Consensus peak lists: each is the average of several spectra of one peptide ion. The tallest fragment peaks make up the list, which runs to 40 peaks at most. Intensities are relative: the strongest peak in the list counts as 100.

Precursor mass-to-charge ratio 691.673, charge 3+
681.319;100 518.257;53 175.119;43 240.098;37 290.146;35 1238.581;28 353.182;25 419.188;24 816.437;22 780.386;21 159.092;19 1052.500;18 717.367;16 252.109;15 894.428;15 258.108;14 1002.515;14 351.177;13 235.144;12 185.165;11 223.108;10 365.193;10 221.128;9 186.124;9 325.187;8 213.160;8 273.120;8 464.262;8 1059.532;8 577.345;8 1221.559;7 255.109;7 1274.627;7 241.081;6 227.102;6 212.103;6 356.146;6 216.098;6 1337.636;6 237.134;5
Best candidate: EQLLN[Deamidated]HVWGTNVYVEDR 95%
Modified residues: deamidation on N5
Elemental formula: C92H137N25O30
Monoisotopic mass: 2071.9963 Da
Matched intensity: 69%
Backbone bonds with an ion: 11 of 16
Source protein: Phosphate regulon transcriptional regulatory protein PhoB (phoB, P0AFJ5)
Protein positions: 177-193
Peak assignments: Imm-W = 159.092; y(1) = 175.119; internal-TN = 216.098; internal-HV = 237.134; b(2)-H2O = 240.098; b(2)-NH3 = 241.081; b(2) = 258.108; y(2)-NH3 = 273.120; y(2) = 290.146; b(3)-H2O = 353.182; y(3) = 419.188; y(4) = 518.257; y(5) = 681.319; y(6) = 780.386; y(7) = 894.428; y(9) = 1052.500; y(10)-NH3 = 1221.559; y(10) = 1238.581; y(11) = 1337.636

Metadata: Taxonomy: Escherichia coli. Fragment ions were generated by HCD.